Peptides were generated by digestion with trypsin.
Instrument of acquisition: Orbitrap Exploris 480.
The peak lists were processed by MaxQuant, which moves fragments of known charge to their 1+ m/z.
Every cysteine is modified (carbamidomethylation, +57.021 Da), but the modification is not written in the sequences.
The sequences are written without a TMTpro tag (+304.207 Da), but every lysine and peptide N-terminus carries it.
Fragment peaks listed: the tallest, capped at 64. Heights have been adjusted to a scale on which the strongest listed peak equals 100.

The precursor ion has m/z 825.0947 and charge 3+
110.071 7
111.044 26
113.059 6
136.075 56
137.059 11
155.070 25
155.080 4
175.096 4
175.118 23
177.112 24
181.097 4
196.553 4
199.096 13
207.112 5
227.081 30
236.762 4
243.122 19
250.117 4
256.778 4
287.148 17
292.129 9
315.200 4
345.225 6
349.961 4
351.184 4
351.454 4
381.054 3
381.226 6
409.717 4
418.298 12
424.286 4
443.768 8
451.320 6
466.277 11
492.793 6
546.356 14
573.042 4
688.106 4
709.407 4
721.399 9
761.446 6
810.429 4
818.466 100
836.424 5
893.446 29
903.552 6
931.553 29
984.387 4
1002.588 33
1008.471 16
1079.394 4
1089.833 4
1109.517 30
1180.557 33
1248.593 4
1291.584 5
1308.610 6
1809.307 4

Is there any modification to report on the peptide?
None to report.

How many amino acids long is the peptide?
It has 20 residues.

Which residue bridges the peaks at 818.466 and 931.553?
The residue matching the gap of 113.087 is leucine or isoleucine (L/I), residue mass 113.084.

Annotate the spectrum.
m/z 175.118: y1 +R
m/z 345.225: y3 +AV
m/z 721.399: y6 +VNY
m/z 836.424: y7 +D
m/z 893.446: y8 +G
m/z 1008.471: y9 +D
m/z 1109.517: y10 +T
m/z 1180.557: y11 +A
m/z 1308.610: y12 +Q
m/z 418.298: b1 +L
m/z 546.356: b2 +Q
m/z 761.446: b4 +TN
m/z 818.466: b5 +G
m/z 931.553: b6 +L
m/z 1002.588: b7 +A
m/z 1291.584: y12-17
m/z 903.552: a6
m/z 292.129: internal YQ
m/z 136.075: immonium Y

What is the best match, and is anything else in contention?
LQTNGLAYQATDGDVNYAVR, 0.99